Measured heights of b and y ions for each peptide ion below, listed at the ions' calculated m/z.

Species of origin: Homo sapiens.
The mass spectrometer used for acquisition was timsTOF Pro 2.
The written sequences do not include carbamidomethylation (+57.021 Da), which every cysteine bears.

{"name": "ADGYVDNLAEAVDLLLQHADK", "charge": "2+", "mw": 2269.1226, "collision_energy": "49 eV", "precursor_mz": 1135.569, "mz_array": [470.236,711.378,937.547,1048.458,1222.679], "intensity_array": [100,59,47,61,44], "annotation": ["y4","y6","y8","b10","y11"]}

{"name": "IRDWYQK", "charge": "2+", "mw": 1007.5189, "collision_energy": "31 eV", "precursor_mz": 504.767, "mz_array": [270.192,275.171,385.219,438.235,571.299,624.314,734.362,739.341,862.421,895.442], "intensity_array": [3,3,4,5,23,11,100,7,27,4], "annotation": ["b2","y2","b3","y3","b4","y4","b5","y5","b6","y6"]}

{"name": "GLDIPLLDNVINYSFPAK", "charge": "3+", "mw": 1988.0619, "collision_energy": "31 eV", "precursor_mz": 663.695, "mz_array": [315.203,712.366,795.930,826.409,939.493,951.515,1050.583,1527.805], "intensity_array": [86,78,100,55,92,48,61,11], "annotation": ["y3","y6","y14++","y7","y8","b9","b10","b14"]}

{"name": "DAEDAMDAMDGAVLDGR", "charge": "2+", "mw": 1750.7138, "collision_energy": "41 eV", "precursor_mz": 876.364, "mz_array": [316.114,347.167,431.141,460.251,502.178,559.320,630.357,633.218,687.378,748.245,802.405,819.283,933.446,950.323,1004.483,1065.350,1119.510,1122.371,1193.409,1250.550,1292.477,1321.588,1436.615], "intensity_array": [59,31,46,35,32,30,32,97,96,17,75,51,100,16,30,20,80,8,19,33,13,24,12], "annotation": ["b3","y3","b4","y4","b5","y5","y6","b6","y7","b7","y8","b8","y9","b9","y10","b10","y11","b11","b12","y12","b13","y13","y14"]}

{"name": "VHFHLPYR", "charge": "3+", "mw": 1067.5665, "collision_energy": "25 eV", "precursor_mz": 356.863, "mz_array": [237.135,384.203,435.235,521.262,548.319,685.378,832.446], "intensity_array": [53,79,100,45,47,32,36], "annotation": ["b2","b3","y3","b4","y4","y5","y6"]}

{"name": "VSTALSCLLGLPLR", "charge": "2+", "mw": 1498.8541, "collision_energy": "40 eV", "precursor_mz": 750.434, "mz_array": [359.193,385.256,472.277,498.340,555.361,559.309,668.445,719.339,781.529,832.423,941.560,945.507,1002.529,1028.592,1115.613,1141.676,1212.713,1313.761,1400.793], "intensity_array": [17,18,19,14,26,18,35,8,21,10,56,15,6,100,12,14,21,10,12], "annotation": ["b4","y3","b5","y4","y5","b6","y6","b7","y7","b8","y8","b9","b10","y9","b11","y10","y11","y12","y13"]}

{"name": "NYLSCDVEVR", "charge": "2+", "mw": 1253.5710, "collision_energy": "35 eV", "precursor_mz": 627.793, "mz_array": [274.187,391.198,403.230,502.298,617.325,777.356,852.356,864.388,977.472], "intensity_array": [34,22,18,38,21,28,17,100,75], "annotation": ["y2","b3","y3","y4","y5","y6","b7","y7","y8"]}

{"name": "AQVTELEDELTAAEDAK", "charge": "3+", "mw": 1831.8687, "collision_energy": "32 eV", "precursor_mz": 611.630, "mz_array": [167.092,200.103,353.174,400.219,462.219,529.262,533.257,604.294,642.346,705.341,717.336,771.388,818.425,886.415,947.468,1015.458,1062.495,1191.538,1304.622], "intensity_array": [3,48,30,19,14,17,48,92,34,100,12,39,25,22,26,24,7,18,7], "annotation": ["y3++","b2","y7++","b4","y4","b5","y5","y6","b6","y7","y13++","b7","y8","b8","y9","b9","y10","y11","y12"]}

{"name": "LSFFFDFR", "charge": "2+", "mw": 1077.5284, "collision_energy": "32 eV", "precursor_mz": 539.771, "mz_array": [322.187,437.214,495.260,584.283,731.351,878.420,965.452], "intensity_array": [60,12,32,100,31,51,51], "annotation": ["y2","y3","b4","y4","y5","y6","y7"]}

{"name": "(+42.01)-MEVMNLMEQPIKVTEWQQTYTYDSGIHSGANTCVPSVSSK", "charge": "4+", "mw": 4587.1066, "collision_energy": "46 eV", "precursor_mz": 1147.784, "mz_array": [303.101,402.169,420.245,533.210,604.330,647.253,703.398,743.859,760.337,793.393,891.377,964.477,1001.478,1020.420,1033.976,1065.507,1115.508,1129.536,1166.031,1230.061,1293.610,1294.090,1358.615,1387.130,1430.669,1451.651,1502.175], "intensity_array": [40,30,44,39,60,55,6,37,65,61,41,30,64,6,67,62,100,29,38,48,34,22,39,38,42,87,42], "annotation": ["b2","b3","y4","b4","y6","b5","y7","b12++","b6","b13++","b7","y9","b16++","b8","y20++","b17++","y21++","b18++","y22++","y23++","y13","y24++","b11","y25++","y14","y26++","y27++"]}

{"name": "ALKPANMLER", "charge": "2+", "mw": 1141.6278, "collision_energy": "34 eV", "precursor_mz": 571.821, "mz_array": [417.246,548.286,662.329,733.366,830.419,839.481,958.514], "intensity_array": [14,10,7,15,100,6,8], "annotation": ["y3","y4","y5","y6","y7","b8","y8"]}

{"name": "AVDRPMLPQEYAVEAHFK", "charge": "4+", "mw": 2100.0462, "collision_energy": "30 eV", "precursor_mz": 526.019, "mz_array": [431.240,442.241,502.277,504.768,539.294,631.320,659.825,670.334,730.388,783.418,801.425,964.489,1008.530,1093.531,1137.572], "intensity_array": [92,71,43,100,68,71,84,97,32,90,55,40,8,54,38], "annotation": ["y3","b4","y4","b9++","b5","y5","y11++","b6","y6","b7","y7","y8","b9","y9","b10"]}

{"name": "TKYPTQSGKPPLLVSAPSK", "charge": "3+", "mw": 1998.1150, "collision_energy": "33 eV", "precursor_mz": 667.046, "mz_array": [230.150,234.145,331.198,393.213,402.235,456.282,489.267,504.808,544.790,568.856,588.335,591.314,597.366,640.882,649.859,701.419,704.912,706.401,719.372,755.435,755.935,803.962,806.404,814.503,834.970,863.426,885.493,911.556,949.541,991.521,1008.609,1193.725,1280.757,1509.864,1510.863], "intensity_array": [33,17,28,41,16,28,45,62,28,41,39,51,56,29,18,34,28,43,15,41,44,100,13,19,20,23,82,13,15,35,28,20,20,12,19], "annotation": ["b2","y2","y3","b3","y4","y9++","y5","y10++","b10++","y11++","y6","b5","y12++","y13++","b12++","y7","y14++","b13++","b6","y15++","b14++","y16++","b7","y8","b16++","b8","y17++","y9","y18++","b9","y10","y12","y13","y15","b14"]}